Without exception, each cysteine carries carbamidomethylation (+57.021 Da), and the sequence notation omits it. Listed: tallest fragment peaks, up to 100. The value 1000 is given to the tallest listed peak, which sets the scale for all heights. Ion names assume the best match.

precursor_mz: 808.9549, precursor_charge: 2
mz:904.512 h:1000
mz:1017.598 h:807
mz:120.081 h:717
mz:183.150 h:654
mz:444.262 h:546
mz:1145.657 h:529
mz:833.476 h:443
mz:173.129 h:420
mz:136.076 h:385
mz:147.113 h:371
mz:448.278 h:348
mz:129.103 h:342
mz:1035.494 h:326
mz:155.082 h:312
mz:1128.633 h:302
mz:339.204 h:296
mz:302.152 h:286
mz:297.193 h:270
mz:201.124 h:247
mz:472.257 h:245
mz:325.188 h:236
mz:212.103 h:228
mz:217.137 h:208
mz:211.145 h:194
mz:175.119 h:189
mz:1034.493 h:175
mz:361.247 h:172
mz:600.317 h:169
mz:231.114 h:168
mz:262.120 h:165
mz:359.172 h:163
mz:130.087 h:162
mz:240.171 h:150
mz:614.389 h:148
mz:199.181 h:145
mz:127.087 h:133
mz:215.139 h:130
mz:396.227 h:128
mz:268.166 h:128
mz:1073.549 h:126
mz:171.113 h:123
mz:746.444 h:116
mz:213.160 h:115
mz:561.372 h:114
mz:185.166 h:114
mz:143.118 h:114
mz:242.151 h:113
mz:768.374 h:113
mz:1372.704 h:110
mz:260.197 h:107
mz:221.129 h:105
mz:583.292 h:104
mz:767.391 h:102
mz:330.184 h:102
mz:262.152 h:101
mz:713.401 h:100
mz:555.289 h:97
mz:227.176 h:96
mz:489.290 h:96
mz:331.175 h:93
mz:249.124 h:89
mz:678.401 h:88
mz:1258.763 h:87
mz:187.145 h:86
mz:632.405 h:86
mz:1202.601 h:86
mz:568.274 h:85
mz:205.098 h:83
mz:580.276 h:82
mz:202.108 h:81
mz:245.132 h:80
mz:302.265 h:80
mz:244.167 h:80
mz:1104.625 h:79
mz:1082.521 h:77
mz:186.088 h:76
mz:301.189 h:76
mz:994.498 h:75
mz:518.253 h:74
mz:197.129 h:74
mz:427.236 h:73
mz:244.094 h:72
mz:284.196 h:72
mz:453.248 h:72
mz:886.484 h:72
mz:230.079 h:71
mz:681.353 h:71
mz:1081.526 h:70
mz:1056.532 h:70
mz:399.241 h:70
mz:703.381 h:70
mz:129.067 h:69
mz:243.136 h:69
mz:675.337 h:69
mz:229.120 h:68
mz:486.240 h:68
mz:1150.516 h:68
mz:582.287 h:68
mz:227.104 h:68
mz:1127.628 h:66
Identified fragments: {"904.512": "y9", "1017.598": "y10", "120.081": "immonium F", "444.262": "a5", "1145.657": "y11", "833.476": "y8", "147.113": "y1", "448.278": "y4", "129.103": "y1-H2O", "1128.633": "y11-NH3", "339.204": "internal PIQ", "472.257": "b5", "325.188": "internal GGPI", "212.103": "internal GGP", "361.247": "y3", "600.317": "b6", "262.120": "b3", "359.172": "b4", "130.087": "y1-NH3", "614.389": "y6-H2O", "396.227": "internal GPIQ", "268.166": "internal GPI", "746.444": "y7", "260.197": "y2", "583.292": "b6-NH3", "713.401": "b7", "678.401": "y13^2+", "632.405": "y6", "205.098": "b2"}
What it could be:
1. FGGPIQLASNALSTIK (99%)
Elemental formula: C73H121N19O22 | Calculated mass: 1615.8934 Da | Mass error: +1.2 ppm | Explained intensity: 48% | Backbone bonds with an ion: 13 of 15 | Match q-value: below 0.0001 | Protein match: Zeaxanthin epoxidase, chloroplast (ZEP, D7G5I9) | Protein positions: 143-158 | Taxon: Ectocarpus siliculosus
Probable second peptide in the scan: IIGATIVGAGAGDMISEVSVAM(+15.99)QSK/3 at m/z 807.75, with b2 227.176, b3 284.196, y5 580.276, y9 994.498, y10 1081.526

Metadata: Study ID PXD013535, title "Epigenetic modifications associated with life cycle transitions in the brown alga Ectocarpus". Sample organism: Ectocarpus siliculosus. Recorded for this sample: strain: Ec32; material: histones from isolated nuclei; extract: acid-extracted histones, SDS-PAGE gel band, protease digest. Proteolytic enzyme: trypsin. Which instrument and fragmentation? Q Exactive HF-X and HCD.